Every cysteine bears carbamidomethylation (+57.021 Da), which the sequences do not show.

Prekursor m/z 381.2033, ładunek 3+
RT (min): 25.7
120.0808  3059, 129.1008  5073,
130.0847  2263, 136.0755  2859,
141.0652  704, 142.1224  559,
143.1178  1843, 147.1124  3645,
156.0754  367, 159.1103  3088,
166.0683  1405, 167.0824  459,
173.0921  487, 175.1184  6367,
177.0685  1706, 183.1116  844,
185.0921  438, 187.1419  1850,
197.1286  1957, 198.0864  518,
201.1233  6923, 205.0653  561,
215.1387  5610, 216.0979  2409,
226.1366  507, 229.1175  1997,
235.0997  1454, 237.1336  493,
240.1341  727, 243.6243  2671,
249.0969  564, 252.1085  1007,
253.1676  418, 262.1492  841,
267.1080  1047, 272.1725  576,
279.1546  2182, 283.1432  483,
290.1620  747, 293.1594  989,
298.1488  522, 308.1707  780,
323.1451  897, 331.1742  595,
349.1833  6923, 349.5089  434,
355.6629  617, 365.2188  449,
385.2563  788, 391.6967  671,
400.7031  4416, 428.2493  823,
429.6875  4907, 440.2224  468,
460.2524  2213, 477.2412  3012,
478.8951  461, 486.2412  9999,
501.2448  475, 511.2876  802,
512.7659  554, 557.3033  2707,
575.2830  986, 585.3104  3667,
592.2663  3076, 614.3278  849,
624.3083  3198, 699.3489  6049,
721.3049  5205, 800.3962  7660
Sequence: VEITNVHSSR
Conf.: 0.99
Mods: none
Molecular formula: C47H80N16O17
Theoretical neutral mass: 1140.5887 Da
Precursor error: -0.6 ppm
Intensity explained: 51%
From protein: Tudor domain-containing protein 7 (Tdrd7, Q8K1H1)
Residues: 709-718
Precursor neutral mass: 1140.588 Da
Marked peaks:
175.1184 → y1
262.1492 → y2
349.1833 → y3
486.2412 → y4
243.6243 → y4^2
585.3104 → y5
293.1594 → y5^2
699.3489 → y6
800.3962 → y7
400.7031 → y7^2
229.1175 → b2
331.1742 → y3-18
391.6967 → y7-18^2
512.7659 → y9-18^2
201.1233 → a2
187.1419 → int(IT-28)
197.1286 → int(IT-18)
198.0864 → int(TN-18)
215.1387 → int(IT)
216.0979 → int(TN)
237.1336 → int(VH)
428.2493 → int(ITNV)

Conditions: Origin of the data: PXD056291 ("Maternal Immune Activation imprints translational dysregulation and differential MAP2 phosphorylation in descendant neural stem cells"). The sample derives from Mus musculus. Experimental condition: material: neural stem cell line from fetal forebrain. The protease here was trypsin. Instrument | Q Exactive.